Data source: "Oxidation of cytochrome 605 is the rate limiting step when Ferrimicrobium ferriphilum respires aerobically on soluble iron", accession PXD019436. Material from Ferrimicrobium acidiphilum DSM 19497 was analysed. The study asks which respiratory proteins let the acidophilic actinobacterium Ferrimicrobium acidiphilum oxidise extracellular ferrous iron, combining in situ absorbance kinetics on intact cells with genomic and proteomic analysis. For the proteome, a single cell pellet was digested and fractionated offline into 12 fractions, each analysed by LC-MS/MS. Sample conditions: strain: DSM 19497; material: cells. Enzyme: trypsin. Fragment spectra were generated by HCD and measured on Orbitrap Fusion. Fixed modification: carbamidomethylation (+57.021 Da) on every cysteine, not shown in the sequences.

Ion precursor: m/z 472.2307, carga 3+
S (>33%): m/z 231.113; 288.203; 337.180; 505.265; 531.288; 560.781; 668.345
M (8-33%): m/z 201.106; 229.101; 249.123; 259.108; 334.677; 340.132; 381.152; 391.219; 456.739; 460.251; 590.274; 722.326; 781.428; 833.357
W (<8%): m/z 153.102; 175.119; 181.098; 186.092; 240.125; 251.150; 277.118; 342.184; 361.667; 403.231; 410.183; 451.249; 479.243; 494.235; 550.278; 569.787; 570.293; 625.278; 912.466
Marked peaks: 175.119 y1 | 288.203 y2 | 403.231 y3 | 460.251 y4 | 531.288 y5 | 668.345 y6 | 334.677 y6^2 | 781.428 y7 | 391.219 y7^2 | 912.466 y8 | 456.739 y8^2 | 505.265 y9^2 | 337.180 y9^3 | 569.787 y10^2 | 277.118 b2 | 560.781 y10-H2O^2 | 259.108 b2-H2O | 249.123 a2 | 201.106 PM-CO internal | 229.101 PM internal | 251.150 LH internal | 342.184 PML internal | 381.152 HAGD internal | 479.243 PMLH internal | 550.278 PMLHA internal | 570.293 y10^2 13C
Top candidate: EFEPMLHAGDIR [99%]
Chemical formula: C62H95N17O19S
Precursor mass error: -0.6 ppm
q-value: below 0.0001